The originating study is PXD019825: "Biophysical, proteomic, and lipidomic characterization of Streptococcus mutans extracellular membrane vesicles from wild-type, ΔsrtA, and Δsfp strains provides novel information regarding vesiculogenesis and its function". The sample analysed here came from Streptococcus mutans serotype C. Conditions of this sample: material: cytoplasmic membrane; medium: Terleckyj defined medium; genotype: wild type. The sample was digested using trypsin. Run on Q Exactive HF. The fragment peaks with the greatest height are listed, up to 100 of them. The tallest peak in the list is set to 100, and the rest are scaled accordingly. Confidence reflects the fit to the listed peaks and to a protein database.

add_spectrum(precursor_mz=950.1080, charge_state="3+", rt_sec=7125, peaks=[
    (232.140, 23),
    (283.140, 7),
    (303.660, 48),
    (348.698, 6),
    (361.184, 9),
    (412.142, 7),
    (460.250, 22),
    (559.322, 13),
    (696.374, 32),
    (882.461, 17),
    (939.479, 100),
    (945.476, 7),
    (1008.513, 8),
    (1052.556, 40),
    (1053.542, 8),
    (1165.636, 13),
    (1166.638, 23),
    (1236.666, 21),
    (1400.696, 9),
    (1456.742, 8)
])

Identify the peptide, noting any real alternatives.
TSSGNWYYFGNDGYALIGWHVVEGR - 99%

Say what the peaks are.
232.140 = y2 | 348.698 = y6^2+ | 361.184 = y3 | 460.250 = y4 | 559.322 = y5 | 696.374 = y6 | 882.461 = y7 | 939.479 = y8 | 945.476 = y17^2+ | 1052.556 = y9 | 1165.636 = y10 | 1236.666 = y11 | 1456.742 = y13

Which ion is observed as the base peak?
That's y8 at m/z 939.479, in other words the last 8 residues (GWHVVEGR), charge 1+.